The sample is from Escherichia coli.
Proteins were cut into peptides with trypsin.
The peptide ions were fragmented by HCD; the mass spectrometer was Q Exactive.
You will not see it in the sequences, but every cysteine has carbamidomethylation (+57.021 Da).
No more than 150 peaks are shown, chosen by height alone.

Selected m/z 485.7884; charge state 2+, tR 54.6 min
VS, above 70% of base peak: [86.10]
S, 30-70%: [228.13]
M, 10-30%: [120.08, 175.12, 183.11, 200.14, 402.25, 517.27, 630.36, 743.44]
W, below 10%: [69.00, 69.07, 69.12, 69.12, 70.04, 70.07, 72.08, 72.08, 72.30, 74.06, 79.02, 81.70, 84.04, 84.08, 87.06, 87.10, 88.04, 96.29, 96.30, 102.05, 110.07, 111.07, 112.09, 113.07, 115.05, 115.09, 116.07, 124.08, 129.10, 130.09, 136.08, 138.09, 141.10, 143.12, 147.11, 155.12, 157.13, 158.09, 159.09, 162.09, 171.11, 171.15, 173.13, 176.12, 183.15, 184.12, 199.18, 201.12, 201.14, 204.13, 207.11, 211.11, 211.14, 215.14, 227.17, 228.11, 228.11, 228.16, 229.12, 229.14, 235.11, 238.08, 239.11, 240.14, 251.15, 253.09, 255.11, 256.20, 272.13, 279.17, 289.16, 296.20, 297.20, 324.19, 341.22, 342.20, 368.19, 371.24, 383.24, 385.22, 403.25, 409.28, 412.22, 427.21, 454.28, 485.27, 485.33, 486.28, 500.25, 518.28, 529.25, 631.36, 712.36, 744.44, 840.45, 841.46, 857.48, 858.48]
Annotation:
ion	m/z
y1 +R	175.12
y2 +N	289.16
y3 +L	402.25
y4 +D	517.27
y5 +L	630.36
y6 +L	743.44
y7 +N	857.48
b2 +IN	228.13
b3 +L	341.22
y1-NH3	158.09
y2-NH3	272.13
y3-NH3	385.22
y4-NH3	500.25
y7-NH3	840.45
b2-NH3	211.11
b3-NH3	324.19
a2	200.14
LL-CO internal	199.18
LD-CO internal	201.12
LL internal	227.17
LD internal	229.12
LLD internal	342.20
immonium L/I	86.10
immonium N	87.06
immonium D	88.04
immonium R-NH3	112.09
immonium L/I M+1	87.10
y1 M+1	176.12
a2 M+1	201.14
b2 M+1	229.14
y3 M+1	403.25
y4 M+1	518.28
y5 M+1	631.36
y6 M+1	744.44
y7-NH3 M+1	841.46
y7 M+1	858.48
Suggested sequence: INLLDLNR
Match confidence: secure
Not ruled out: none found
Mods: none; Molecular formula: C42H75N13O13; Precursor mass error: +1.6 ppm; Matched intensity: 67%; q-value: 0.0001; Protein: Dual-specificity RNA methyltransferase RlmN (rlmN, Q8XAA4); Residues: 18-25; Measured neutral mass: 969.562 Da